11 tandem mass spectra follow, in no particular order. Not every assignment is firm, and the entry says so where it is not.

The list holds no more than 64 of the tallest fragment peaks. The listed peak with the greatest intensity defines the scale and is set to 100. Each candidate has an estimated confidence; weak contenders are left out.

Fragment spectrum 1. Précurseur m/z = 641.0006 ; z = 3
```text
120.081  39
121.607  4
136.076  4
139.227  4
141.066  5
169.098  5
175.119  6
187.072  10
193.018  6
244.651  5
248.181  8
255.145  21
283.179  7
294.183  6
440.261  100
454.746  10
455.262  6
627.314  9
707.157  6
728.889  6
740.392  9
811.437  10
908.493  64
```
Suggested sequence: ADFINTHTIPAIEGFFK - 90%
Modifications: none
Precursor mass error: +0.9 ppm
Measured neutral mass: 1919.980 Da
Labelled peaks:
* 120.081 = Imm-F
* 169.098 = internal-PA
* 187.072 = b2
* 294.183 = y2
* 454.746 = y8++
* 627.314 = y5
* 728.889 = y13-H2O++
* 740.392 = y6
* 811.437 = y7
* 908.493 = y8

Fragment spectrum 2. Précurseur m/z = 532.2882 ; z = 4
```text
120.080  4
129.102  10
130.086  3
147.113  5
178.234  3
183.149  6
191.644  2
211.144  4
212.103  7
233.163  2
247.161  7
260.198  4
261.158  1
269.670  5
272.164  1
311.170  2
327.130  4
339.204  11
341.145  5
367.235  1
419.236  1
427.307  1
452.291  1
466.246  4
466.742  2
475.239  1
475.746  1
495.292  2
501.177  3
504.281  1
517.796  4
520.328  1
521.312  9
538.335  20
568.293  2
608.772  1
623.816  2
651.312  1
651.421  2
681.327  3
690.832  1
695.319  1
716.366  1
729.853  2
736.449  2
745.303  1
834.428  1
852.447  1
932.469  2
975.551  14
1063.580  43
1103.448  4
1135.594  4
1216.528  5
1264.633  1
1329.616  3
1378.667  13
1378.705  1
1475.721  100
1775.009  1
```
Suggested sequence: AKPIQIPNEC[+57.0215]PFKDDILK - 90%
Modifications: carbamidomethylation on C10
Precursor mass error: -0.2 ppm
Measured neutral mass: 2125.124 Da
Labelled peaks:
* 120.080 = Imm-F
* 129.102 = y1-H2O
* 130.086 = y1-NH3
* 147.113 = y1
* 183.149 = internal-PI-CO
* 211.144 = internal-PI
* 212.103 = internal-PN
* 260.198 = y2
* 261.158 = b5-NH3++
* 269.670 = b5++
* 339.204 = internal-PIQ
* 341.145 = internal-PNE
* 501.177 = internal-PNEC[+57.0215]
* 520.328 = b5-H2O
* 521.312 = b5-NH3
* 538.335 = b5
* 568.293 = y9++
* 623.816 = y10-H2O++
* 651.421 = b6
* 681.327 = y11-NH3++
* 716.366 = internal-PFKDDI
* 729.853 = y12-NH3++
* 975.551 = y8
* 1135.594 = y9
* 1264.633 = y10
* 1378.667 = y11
* 1475.721 = y12

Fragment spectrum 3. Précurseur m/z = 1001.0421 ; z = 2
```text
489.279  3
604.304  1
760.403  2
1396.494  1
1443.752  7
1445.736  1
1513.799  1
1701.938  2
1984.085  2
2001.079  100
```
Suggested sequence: VAEGALPVYLLDRDVQSR - 60%
Measured neutral mass: 2000.070 Da
Labelled peaks:
* 489.279 = y4
* 604.304 = y5
* 760.403 = y6
* 1443.752 = y12-NH3
* 1701.938 = y15
* 2001.079 = precursor

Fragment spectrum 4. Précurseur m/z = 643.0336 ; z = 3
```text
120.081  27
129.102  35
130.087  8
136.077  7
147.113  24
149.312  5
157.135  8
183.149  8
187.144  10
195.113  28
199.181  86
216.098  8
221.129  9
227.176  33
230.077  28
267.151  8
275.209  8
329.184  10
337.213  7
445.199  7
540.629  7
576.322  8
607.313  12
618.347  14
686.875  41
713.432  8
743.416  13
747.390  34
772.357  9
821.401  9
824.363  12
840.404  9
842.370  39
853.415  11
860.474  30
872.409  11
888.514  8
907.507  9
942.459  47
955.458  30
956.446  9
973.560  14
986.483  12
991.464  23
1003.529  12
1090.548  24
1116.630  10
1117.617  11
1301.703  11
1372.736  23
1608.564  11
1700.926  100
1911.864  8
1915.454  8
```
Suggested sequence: ILNTIANAIDNKEELKK - 99%
Modifications: none
Precursor mass error: +0.2 ppm
Measured neutral mass: 1926.079 Da
Labelled peaks:
* 129.102 = y1-H2O
* 130.087 = y1-NH3
* 147.113 = y1
* 199.181 = a2
* 227.176 = b2
* 275.209 = y2
* 329.184 = internal-LNT
* 686.875 = y12++
* 743.416 = y13++
* 888.514 = y7
* 907.507 = y16++
* 1003.529 = y8
* 1116.630 = y9
* 1301.703 = y11
* 1372.736 = y12
* 1700.926 = y15

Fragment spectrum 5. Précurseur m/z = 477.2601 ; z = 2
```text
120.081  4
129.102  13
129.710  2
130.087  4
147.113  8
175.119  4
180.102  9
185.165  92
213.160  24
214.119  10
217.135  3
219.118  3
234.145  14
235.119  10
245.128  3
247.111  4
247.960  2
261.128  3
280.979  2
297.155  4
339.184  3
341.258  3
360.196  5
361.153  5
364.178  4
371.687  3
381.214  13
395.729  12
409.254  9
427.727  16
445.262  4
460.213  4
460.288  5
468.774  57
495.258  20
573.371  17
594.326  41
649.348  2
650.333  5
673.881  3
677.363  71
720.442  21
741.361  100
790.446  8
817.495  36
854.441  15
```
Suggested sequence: VIM[+15.9949]VNFSK - 99%
Modifications: oxidation on M3
Precursor mass error: +0.5 ppm
Measured neutral mass: 952.506 Da
Labelled peaks:
* 120.081 = Imm-F
* 129.102 = y1-H2O
* 130.087 = y1-NH3
* 147.113 = y1
* 185.165 = a2
* 213.160 = b2
* 214.119 = internal-VN
* 219.118 = internal-M[+15.9949]V-CO
* 234.145 = y2
* 247.111 = internal-M[+15.9949]V
* 261.128 = internal-IM[+15.9949]
* 360.196 = b3
* 361.153 = internal-M[+15.9949]VN
* 381.214 = y3
* 395.729 = y7-CH4SO++
* 427.727 = y7++
* 445.262 = precursor-CH4SO++
* 495.258 = y4
* 594.326 = y5
* 677.363 = y6-CH4SO
* 741.361 = y6
* 790.446 = y7-CH4SO
* 854.441 = y7

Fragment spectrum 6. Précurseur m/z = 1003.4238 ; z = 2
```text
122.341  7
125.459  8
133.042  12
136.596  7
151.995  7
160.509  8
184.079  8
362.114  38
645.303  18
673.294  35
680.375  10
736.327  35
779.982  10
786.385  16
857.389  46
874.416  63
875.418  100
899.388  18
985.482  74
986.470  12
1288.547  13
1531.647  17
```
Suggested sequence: NSC[+57.0215]LNEFNQYSNC[+57.0215]IDK - 90%
Modifications: carbamidomethylation on C3 and carbamidomethylation on C13
Precursor mass error: +1.2 ppm
Measured neutral mass: 2004.833 Da
Labelled peaks:
* 133.042 = Imm-C(cam)
* 362.114 = b3
* 736.327 = y6
* 899.388 = y7
* 1288.547 = y10
* 1531.647 = y12

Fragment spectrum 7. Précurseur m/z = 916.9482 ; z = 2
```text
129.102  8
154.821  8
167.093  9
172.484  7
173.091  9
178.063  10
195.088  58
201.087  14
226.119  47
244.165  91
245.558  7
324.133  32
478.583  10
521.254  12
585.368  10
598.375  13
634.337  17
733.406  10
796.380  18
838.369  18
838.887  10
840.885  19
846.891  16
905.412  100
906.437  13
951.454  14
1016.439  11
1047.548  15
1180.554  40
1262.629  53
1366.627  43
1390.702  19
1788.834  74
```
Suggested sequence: GHENESLALM[+15.9949]QSYLPK - 90%
Modifications: oxidation on M10
Precursor mass error: +2.4 ppm
Measured neutral mass: 1831.882 Da
Labelled peaks:
* 129.102 = y1-H2O
* 167.093 = a2
* 195.088 = b2
* 244.165 = y2
* 324.133 = b3
* 838.369 = b8
* 951.454 = b9

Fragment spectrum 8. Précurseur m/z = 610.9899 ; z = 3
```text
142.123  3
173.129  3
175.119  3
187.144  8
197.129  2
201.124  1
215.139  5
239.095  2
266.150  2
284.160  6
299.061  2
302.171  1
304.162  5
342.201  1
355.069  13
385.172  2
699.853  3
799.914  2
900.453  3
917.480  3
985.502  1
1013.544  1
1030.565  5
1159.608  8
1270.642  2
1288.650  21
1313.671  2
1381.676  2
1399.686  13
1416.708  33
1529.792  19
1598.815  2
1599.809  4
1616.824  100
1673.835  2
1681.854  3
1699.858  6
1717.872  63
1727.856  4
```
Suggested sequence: ITSLQEEISQLREER - 99%
Modifications: none
Precursor mass error: -0.2 ppm
Measured neutral mass: 1829.948 Da
Labelled peaks:
* 173.129 = internal-SL-CO
* 175.119 = y1
* 187.144 = a2
* 197.129 = b2-H2O
* 201.124 = internal-SL
* 215.139 = b2
* 284.160 = b3-H2O
* 302.171 = b3
* 304.162 = y2
* 699.853 = y11-H2O++
* 799.914 = y13-H2O++
* 900.453 = y7-NH3
* 917.480 = y7
* 1013.544 = y8-NH3
* 1030.565 = y8
* 1159.608 = y9
* 1270.642 = y10-H2O
* 1288.650 = y10
* 1399.686 = y11-NH3
* 1416.708 = y11
* 1529.792 = y12
* 1598.815 = y13-H2O
* 1599.809 = y13-NH3
* 1616.824 = y13
* 1699.858 = y14-H2O
* 1717.872 = y14

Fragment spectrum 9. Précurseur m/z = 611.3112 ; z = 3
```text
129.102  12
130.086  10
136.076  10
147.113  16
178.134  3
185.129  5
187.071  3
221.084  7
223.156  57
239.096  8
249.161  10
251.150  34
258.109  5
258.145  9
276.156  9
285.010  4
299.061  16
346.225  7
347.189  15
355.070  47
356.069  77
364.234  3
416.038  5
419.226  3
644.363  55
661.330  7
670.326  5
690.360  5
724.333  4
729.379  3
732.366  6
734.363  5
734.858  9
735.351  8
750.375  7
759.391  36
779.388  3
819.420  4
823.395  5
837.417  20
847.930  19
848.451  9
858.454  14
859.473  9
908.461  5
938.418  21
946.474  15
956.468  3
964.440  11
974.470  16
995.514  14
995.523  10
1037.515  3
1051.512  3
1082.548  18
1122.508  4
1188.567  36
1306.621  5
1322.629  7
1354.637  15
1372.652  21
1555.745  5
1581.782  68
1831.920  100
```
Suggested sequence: HILEQESHVDPSLAEK - 99%
Modifications: none
Precursor mass error: +0.3 ppm
Measured neutral mass: 1830.912 Da
Labelled peaks:
* 129.102 = y1-H2O
* 130.086 = y1-NH3
* 147.113 = y1
* 185.129 = internal-LA
* 223.156 = a2
* 251.150 = b2
* 258.109 = internal-EQ
* 258.145 = y2-H2O
* 276.156 = y2
* 346.225 = b3-H2O
* 347.189 = y3
* 364.234 = b3
* 644.363 = y6
* 661.330 = y12-H2O++
* 670.326 = y12++
* 732.366 = b6-H2O
* 734.363 = b13-H2O++
* 734.858 = y13++
* 750.375 = b6
* 759.391 = y7
* 837.417 = b7
* 847.930 = y15++
* 858.454 = y8
* 946.474 = a8
* 956.468 = b8-H2O
* 974.470 = b8
* 995.514 = y9
* 1082.548 = y10
* 1188.567 = b10
* 1322.629 = y12-NH3
* 1354.637 = b12-H2O
* 1372.652 = b12
* 1581.782 = y14
* 1831.920 = precursor

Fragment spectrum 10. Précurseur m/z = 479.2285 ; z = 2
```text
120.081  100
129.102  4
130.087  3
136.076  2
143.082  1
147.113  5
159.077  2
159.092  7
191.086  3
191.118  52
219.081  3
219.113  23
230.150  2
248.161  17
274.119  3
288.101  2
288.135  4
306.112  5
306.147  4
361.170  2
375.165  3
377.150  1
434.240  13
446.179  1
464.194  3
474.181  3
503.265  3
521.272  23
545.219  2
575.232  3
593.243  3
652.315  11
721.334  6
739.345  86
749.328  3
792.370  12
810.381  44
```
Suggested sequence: FASMSWTK - 99%
Modifications: none
Precursor mass error: -0.1 ppm
Measured neutral mass: 956.442 Da
Labelled peaks:
* 120.081 = Imm-F
* 129.102 = y1-H2O
* 130.087 = y1-NH3
* 147.113 = y1
* 159.077 = internal-AS
* 159.092 = Imm-W
* 191.086 = internal-SM-CO
* 191.118 = a2
* 219.081 = internal-SM
* 219.113 = b2
* 230.150 = y2-H2O
* 248.161 = y2
* 274.119 = internal-SW
* 288.101 = internal-SMS-H2O
* 288.135 = b3-H2O
* 306.112 = internal-SMS
* 306.147 = b3
* 361.170 = y6-H2O++
* 375.165 = internal-SWT
* 377.150 = internal-ASMS
* 434.240 = y3
* 503.265 = y4-H2O
* 521.272 = y4
* 652.315 = y5
* 721.334 = y6-H2O
* 739.345 = y6
* 792.370 = y7-H2O
* 810.381 = y7

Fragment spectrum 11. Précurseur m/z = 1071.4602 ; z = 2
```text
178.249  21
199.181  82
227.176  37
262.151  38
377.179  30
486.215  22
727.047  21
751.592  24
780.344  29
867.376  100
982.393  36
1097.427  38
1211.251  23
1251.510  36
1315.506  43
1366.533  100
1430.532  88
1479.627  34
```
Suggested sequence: LLEGGEIDAM[+15.9949]DDSSQTSDSR - 90%
Modifications: oxidation on M10
Precursor mass error: -0.4 ppm
Measured neutral mass: 2140.906 Da
Labelled peaks:
* 199.181 = a2
* 227.176 = b2
* 262.151 = y2
* 377.179 = y3
* 780.344 = y7
* 867.376 = y8
* 982.393 = y9
* 1097.427 = y10
* 1251.510 = y12-CH4SO
* 1315.506 = y12
* 1366.533 = y13-CH4SO
* 1430.532 = y13
* 1479.627 = y14-CH4SO

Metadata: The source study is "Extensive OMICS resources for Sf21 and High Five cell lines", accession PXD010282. Organisms in this study: Spodoptera frugiperda and Trichoplusia ni. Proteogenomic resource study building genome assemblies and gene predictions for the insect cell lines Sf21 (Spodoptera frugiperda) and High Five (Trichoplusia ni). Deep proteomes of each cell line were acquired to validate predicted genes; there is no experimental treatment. Enzyme: trypsin. Where isotope peaks gave a fragment's charge, it was converted to its singly charged m/z.